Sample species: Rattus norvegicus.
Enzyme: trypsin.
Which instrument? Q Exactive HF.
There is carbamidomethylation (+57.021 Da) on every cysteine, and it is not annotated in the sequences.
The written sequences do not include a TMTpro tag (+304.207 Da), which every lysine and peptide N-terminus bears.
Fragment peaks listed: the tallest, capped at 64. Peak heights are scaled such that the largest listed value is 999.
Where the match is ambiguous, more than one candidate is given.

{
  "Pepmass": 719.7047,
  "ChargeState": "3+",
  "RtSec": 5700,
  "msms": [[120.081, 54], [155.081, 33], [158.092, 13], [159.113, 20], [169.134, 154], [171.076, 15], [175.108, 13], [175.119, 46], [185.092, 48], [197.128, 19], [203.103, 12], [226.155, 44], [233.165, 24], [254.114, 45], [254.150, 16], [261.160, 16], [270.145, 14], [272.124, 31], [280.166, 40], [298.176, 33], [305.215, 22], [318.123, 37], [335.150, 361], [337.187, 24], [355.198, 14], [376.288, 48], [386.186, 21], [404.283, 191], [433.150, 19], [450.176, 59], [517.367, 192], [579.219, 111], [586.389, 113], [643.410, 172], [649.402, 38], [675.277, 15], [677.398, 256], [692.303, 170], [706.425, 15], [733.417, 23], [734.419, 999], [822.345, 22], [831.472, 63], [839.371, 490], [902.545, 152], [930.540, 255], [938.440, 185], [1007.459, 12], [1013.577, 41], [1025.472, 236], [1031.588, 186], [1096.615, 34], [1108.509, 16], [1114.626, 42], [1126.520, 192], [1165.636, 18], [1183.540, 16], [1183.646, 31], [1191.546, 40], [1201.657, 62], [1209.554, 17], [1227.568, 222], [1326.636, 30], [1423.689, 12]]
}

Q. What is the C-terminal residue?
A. R = arginine.

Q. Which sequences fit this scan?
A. VLCGPVTTSVFLEDCR
Confidence: 99%

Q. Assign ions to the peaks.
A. 734.419 is b4, 839.371 is y6, 335.150 is y2, 677.398 is b3, 930.540 is b6, 1025.472 is y8, 1227.568 is y10, 1126.520 is y9, 517.367 is b2, 404.283 is b1, 1031.588 is b7, 938.440 is y7, 692.303 is y5, 169.134 is PV-28 internal, 902.545 is a6, 579.219 is y4, 831.472 is b5, 1201.657 is b9-18, 450.176 is y3, 120.081 is imm. F, 376.288 is a1, 185.092 is TT-18 internal, 175.119 is y1, 1114.626 is b8-18, 1013.577 is b7-18, 280.166 is PVT-18 internal, 649.402 is a3, 318.123 is y2-17, 298.176 is PVT internal, 155.081 is GP internal, 1326.636 is y11, 233.165 is FL-28 internal, 305.215 is cleaved tag, 822.345 is y6-17, 433.150 is y3-17, 197.128 is PV internal, 1209.554 is y10-18, 261.160 is FL internal, 1108.509 is y9-18, 254.150 is GPV internal, 706.425 is a4, 675.277 is y5-17, 355.198 is GPVT internal, 158.092 is y1-17, 175.108 is TT-28 internal, 1007.459 is y8-18, 203.103 is TT internal, 1423.689 is y12

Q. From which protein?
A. Tubulin-specific chaperone C (Tbcc, M0R7S2), residues 229 to 244.

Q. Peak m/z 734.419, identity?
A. The peak at m/z 734.419 is the ion b4, which here means the first 4 residues (VLCG), charge 1+.

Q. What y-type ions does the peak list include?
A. y1, y2, y3, y4, y5, y6, y7, y8, y9, y10, y11 and y12.